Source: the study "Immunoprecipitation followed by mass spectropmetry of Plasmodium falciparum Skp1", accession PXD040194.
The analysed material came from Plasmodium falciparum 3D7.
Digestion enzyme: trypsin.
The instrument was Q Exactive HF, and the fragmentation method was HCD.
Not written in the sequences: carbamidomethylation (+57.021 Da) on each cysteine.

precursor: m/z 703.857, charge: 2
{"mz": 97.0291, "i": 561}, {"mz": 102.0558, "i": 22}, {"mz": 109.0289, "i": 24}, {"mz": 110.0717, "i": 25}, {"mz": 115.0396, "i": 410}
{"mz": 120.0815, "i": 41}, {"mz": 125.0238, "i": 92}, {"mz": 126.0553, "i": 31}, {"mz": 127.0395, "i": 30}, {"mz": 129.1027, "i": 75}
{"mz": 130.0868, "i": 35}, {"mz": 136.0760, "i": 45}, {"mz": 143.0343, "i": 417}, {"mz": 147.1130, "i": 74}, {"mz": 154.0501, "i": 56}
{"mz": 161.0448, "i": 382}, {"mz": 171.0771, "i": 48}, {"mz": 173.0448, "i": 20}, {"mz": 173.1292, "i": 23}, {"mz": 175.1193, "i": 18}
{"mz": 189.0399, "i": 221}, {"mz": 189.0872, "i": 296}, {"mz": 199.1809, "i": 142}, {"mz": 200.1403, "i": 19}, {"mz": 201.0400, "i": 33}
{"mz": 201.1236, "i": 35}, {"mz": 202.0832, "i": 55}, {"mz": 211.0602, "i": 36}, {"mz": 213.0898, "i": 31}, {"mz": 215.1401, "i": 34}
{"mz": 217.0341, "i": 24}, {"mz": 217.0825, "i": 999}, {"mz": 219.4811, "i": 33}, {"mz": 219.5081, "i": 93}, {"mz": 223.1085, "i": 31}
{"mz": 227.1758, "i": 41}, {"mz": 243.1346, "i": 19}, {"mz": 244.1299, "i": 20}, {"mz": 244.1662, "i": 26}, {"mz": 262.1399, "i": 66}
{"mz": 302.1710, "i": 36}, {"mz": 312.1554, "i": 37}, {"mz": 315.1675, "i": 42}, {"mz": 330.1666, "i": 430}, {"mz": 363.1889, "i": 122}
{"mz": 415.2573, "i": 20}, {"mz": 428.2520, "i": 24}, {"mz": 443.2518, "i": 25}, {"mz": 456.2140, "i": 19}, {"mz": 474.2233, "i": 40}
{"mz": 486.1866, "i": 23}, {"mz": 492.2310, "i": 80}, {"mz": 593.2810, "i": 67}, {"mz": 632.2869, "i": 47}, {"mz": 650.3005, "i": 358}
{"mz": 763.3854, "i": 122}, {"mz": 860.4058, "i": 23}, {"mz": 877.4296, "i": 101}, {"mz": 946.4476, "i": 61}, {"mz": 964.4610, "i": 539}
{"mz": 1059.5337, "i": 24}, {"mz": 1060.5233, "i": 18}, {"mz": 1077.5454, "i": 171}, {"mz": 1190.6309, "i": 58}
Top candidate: SELISNIGTETDK - confident, 99%
Modified residues: none
Molecular formula: C58H99N15O25
Theoretical neutral mass: 1405.6937 Da
Share of listed intensity explained: 61%
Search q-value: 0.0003
Measured neutral mass: 1405.699 Da
Residues the ladder does not order: S1-E2
Ions assigned:
102.0558: immonium E
129.1027: y1-H2O+
130.0868: y1-NH3+
147.1130: y1+
173.1292: IS-CO internal
189.0872: a2+
199.1809: LI-CO internal
201.1236: IS internal
202.0832: SN internal
215.1401: EL-CO internal
217.0825: b2+
227.1758: LI internal
243.1346: EL internal
244.1299: y2-H2O+
262.1399: y2+
302.1710: a3+
312.1554: b3-H2O+
315.1675: ISN internal
330.1666: b3+
363.1889: y3+
415.2573: a4+
428.2520: LISN internal
443.2518: b4+
474.2233: y4-H2O+
492.2310: y4+
593.2810: y5+
632.2869: y6-H2O+
650.3005: y6+
763.3854: y7+
860.4058: y8-NH3+
877.4296: y8+
946.4476: y9-H2O+
964.4610: y9+
1059.5337: y10-H2O+
1060.5233: y10-NH3+
1077.5454: y10+
1190.6309: y11+